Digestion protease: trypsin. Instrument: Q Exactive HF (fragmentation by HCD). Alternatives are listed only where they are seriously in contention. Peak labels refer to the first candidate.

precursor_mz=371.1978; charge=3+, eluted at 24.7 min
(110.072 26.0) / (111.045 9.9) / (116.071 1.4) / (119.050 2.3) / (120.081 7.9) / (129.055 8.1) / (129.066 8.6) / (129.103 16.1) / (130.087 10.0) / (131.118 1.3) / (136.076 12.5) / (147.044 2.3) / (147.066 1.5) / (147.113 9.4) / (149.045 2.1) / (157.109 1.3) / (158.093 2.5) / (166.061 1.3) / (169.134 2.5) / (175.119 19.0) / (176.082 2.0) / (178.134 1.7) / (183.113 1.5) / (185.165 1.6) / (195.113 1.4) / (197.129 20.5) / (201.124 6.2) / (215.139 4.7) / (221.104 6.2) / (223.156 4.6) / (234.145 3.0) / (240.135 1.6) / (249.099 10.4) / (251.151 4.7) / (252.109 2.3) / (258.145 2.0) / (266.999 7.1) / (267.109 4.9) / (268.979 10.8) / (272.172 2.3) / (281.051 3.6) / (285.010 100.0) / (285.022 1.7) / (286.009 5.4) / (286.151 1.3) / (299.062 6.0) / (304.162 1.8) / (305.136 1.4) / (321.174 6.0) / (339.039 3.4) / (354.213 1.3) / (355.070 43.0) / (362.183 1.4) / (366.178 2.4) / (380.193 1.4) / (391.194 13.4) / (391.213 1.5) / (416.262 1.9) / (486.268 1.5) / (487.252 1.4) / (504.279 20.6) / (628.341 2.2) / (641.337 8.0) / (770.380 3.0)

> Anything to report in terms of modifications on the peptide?
No, none to report.

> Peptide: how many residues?
Length: 9 residues.

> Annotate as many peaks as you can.
110.072 immonium H, 157.109 y1-H2O, 158.093 y1-NH3, 175.119 y1, 215.139 a2, 286.151 y2-H2O, 304.162 y2, 321.174 y5++, 362.183 EHL-H2O internal, 366.178 VEH internal, 380.193 EHL internal, 391.194 y3, 486.268 y4-H2O, 487.252 y4-NH3, 504.279 y4, 641.337 y5, 770.380 y6

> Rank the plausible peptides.
EIVEHLSER
Match confidence: 99%

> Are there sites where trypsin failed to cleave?
No missed sites.